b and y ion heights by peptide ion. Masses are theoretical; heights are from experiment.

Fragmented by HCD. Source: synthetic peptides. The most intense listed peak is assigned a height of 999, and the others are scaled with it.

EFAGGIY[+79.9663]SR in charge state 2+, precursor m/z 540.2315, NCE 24
175.119 30 y1
262.151 90 y2
277.118 280 b2
309.636 40 y4++
338.147 110 y5++
348.155 80 b3
366.657 320 y6++
402.176 549 y7++
405.177 20 b4
462.198 20 b5
475.710 90 y8++
505.181 749 y3
575.282 20 b6
618.265 240 y4
675.286 460 y5
732.308 999 y6
803.345 749 y7
818.312 40 b7

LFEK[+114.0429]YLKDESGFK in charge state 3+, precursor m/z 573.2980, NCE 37
147.113 589 y1
261.160 300 b2
294.181 330 y2
351.203 280 y3
390.202 40 b3
405.703 70 y7++
438.235 599 y4
543.777 70 y9++
567.277 460 y5
632.340 50 b4
664.846 470 y10++
682.304 999 y6
729.367 300 y11++
795.404 130 b5
802.901 400 y12++
810.399 769 y7
923.483 649 y8
1086.547 719 y9
1328.684 70 y10

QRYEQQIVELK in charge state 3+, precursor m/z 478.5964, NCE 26
147.113 120 y1
244.658 40 y4++
260.197 400 y2
285.167 60 b2
289.140 60 b4++
301.200 50 y5++
353.169 290 b5++
365.229 20 y6++
389.239 210 y3
417.199 280 b6++
448.230 30 b3
473.741 80 b7++
488.308 999 y4
523.275 10 b8++
577.273 370 b4
601.392 669 y5
653.362 30 y10++
705.331 320 b5
729.451 280 y6
833.390 310 b6
857.509 30 y7
946.474 30 b7

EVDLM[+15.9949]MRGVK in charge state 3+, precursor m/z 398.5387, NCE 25
147.113 70 y1
229.118 40 b2
230.156 10 y4++
295.676 70 y5++
369.193 240 y6++
425.736 290 y7++
483.249 999 y8++
532.783 30 y9++
590.344 40 y5
737.380 40 y6

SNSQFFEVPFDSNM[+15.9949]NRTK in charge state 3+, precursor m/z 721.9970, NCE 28
147.113 10 y1
202.082 490 b2
289.114 200 b3
417.173 60 b4
433.711 40 y7++
491.225 10 y8++
518.305 10 y4
564.241 70 b5
564.759 20 y9++
613.285 999 y10++
662.819 300 y11++
711.310 40 b6
727.341 330 y12++
779.383 10 y6
800.875 699 y13++
866.415 150 y7
874.409 699 y14++
938.438 90 y15++
981.442 50 y8
981.954 250 y16++
1128.510 30 y9
1225.563 440 y10
1324.631 20 y11

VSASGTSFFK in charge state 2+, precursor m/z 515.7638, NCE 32
147.113 70 y1
187.108 400 b2
258.145 10 b3
294.181 190 y2
345.177 20 b4
387.195 10 y7++
441.250 150 y3
528.282 150 y4
629.329 90 y5
686.351 370 y6
737.346 10 b8
773.383 729 y7
844.420 949 y8
931.452 999 y9

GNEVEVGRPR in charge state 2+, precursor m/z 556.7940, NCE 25
172.072 210 b2
175.119 250 y1
272.172 589 y2
292.685 450 y5++
301.114 689 b3
400.183 250 b4
406.741 999 y7++
471.262 370 y8++
485.294 250 y4
528.283 190 y9++
529.225 180 b5
584.363 390 y5
713.405 440 y6
841.416 559 b8

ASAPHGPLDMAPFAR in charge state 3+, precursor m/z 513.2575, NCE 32
159.076 60 b2
175.119 110 y1
245.642 310 y4++
281.161 20 y5++
393.224 140 y3
423.709 40 b9++
464.225 40 b5
489.229 20 b10++
490.277 999 y4
521.247 50 b6
561.314 190 y5
606.303 70 y11++
618.299 30 b7
654.830 50 y12++
690.348 20 y13++
692.355 90 y6
731.383 30 b8
733.864 30 y14++
807.382 50 y7
846.410 320 b9
977.451 120 b10
1017.519 40 y9
1048.488 40 b11
1074.540 60 y10
1211.599 10 y11